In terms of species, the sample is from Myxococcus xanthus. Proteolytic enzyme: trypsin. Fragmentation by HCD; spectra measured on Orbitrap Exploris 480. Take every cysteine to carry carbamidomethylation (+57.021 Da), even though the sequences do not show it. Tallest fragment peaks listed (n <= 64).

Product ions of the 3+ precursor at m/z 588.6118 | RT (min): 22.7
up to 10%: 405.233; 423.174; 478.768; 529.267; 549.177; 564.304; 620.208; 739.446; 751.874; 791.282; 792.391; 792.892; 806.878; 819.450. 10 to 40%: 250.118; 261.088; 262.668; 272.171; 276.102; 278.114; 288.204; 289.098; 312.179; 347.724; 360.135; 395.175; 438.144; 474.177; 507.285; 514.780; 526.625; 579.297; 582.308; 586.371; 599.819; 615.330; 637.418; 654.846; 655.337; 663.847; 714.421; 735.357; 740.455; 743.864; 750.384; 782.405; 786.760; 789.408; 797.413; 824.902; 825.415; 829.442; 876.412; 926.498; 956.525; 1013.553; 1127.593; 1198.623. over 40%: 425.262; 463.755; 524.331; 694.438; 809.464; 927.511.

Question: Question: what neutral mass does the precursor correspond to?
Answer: It comes to 1762.814 Da, via (m/z − 1.00728) × 3.

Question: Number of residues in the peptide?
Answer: A total of 15 residues.

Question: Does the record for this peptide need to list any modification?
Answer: No, nothing to report.

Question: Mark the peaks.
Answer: 312.18 (y2); 425.26 (y3); 524.33 (y4); 262.67 (y4(2+)); 637.42 (y5); 694.44 (y6); 347.72 (y6(2+)); 809.46 (y7); 405.23 (y7(2+)); 956.53 (y8); 478.77 (y8(2+)); 1013.55 (y9); 507.29 (y9(2+)); 1127.59 (y10); 564.30 (y10(2+)); 1198.62 (y11); 599.82 (y11(2+)); 663.85 (y12(2+)); 743.86 (y13(2+)); 278.11 (b2); 438.14 (b3); 654.85 (y12-H2O(2+)); 655.34 (y12-NH3(2+)); 735.36 (y13-NH3(2+)); 261.09 (b2-NH3); 549.18 (b4-NH3); 620.21 (b5-NH3); 791.28 (b7-NH3); 250.12 (a2); 289.10 (int. CQ); 360.14 (int. CQA); 474.18 (int. NCQA)

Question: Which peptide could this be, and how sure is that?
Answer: YNCQANGFDGIVLHR
Certainty: 99%

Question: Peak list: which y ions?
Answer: y2, y3, y4, y5, y6, y7, y8, y9, y10, y11, y12 and y13.

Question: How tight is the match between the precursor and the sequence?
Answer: -4.2 ppm, based on a calculated m/z of 588.6143.

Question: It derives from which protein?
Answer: Ig-like domain-containing protein (Q84FF3), residues 71 to 85 (other genes whose proteins hold it: 2).

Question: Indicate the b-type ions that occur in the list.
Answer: b2 and b3.